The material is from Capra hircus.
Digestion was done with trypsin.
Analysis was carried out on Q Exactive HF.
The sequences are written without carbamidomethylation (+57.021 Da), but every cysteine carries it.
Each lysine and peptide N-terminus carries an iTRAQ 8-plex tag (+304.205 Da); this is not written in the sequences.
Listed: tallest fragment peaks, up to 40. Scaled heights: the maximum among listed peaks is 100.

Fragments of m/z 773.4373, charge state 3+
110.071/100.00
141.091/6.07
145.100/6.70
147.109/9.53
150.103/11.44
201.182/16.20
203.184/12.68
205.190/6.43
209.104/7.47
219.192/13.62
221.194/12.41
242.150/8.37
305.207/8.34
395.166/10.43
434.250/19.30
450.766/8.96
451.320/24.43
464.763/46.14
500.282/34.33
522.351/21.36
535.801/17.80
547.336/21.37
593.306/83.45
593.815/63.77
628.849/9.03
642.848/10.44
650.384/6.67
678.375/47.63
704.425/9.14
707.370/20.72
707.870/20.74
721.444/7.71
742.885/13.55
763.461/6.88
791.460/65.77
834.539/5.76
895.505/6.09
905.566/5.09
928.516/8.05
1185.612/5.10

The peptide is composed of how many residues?
16 residues long.

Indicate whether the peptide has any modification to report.
None to report.

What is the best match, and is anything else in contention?
- ELMLHAADVEALQAAK	0.99

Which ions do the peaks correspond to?
imm H: 110.071
b(8)^2: 593.306
b(4): 791.460
b(3): 678.375
b(5)^2: 464.763
b(6)^2: 500.282
y(1): 451.320
b(2): 547.336
y(2): 522.351
b(10)^2 M+1: 707.870
b(10)^2: 707.370
b(1): 434.250
b(7)^2: 535.801
b(11)^2: 742.885
b(9)^2: 642.848
internal-HAAD: 395.166
y(4)-NH3: 704.425
internal-LQ: 242.150
b(5): 928.516
y(4): 721.444
internal-HA: 209.104
a(4): 763.461
a(3): 650.384
y(5): 834.539
b(8): 1185.612
y(6): 905.566